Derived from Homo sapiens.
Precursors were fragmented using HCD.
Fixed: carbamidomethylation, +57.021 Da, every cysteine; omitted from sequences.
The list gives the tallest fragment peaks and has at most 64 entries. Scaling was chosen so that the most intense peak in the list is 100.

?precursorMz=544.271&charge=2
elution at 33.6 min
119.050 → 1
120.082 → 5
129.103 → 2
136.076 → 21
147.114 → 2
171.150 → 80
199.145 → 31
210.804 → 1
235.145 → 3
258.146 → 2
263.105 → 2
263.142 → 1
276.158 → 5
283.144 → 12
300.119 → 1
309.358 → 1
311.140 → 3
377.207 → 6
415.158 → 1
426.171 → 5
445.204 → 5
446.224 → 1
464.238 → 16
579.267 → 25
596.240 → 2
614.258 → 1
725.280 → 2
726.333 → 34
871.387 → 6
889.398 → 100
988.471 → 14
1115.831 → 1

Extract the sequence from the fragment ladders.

The 2+ precursor at m/z 544.271 corresponds to a neutral mass of 1086.527 Da.

y ladder, starting at 19.018 for water plus a proton, read from the C-terminus:
y1 147.114: +128.096 = K
y2 276.158: +129.044 = maybe E
y3 377.207: +101.049 = T
y4 464.238: +87.031 = S
y5 579.267: +115.029 = D
y6 726.333: +147.066 = F
y7 889.398: +163.065 = Y
y8 988.471: +99.073 = V
Spacing between the final y ion and MH+: 99.06 = V

Putting the steps together: VVYFDST[gap 129.044]K. This is not a full sequence.

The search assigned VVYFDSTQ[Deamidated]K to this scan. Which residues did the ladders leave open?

Gap 129.044 -> Q[Deamidated] (129.043)
The whole peptide comes to 1086.523 Da, against 1086.527 measured.

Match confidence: 0.99
Peak identities: imm F = 120.082, y1-18 = 129.103, imm Y = 136.076, y1 = 147.114, a2 = 171.150, b2 = 199.145, int VY-28 = 235.145, y2-18 = 258.146, int FD = 263.105, int VY = 263.142, y2 = 276.158, int YF-28 = 283.144, int YF = 311.140, y3 = 377.207, int YFD = 426.171, y7(2+) = 445.204, y4-18 = 446.224, y4 = 464.238, y5 = 579.267, y6 = 726.333, y7-18 = 871.387, y7 = 889.398, y8 = 988.471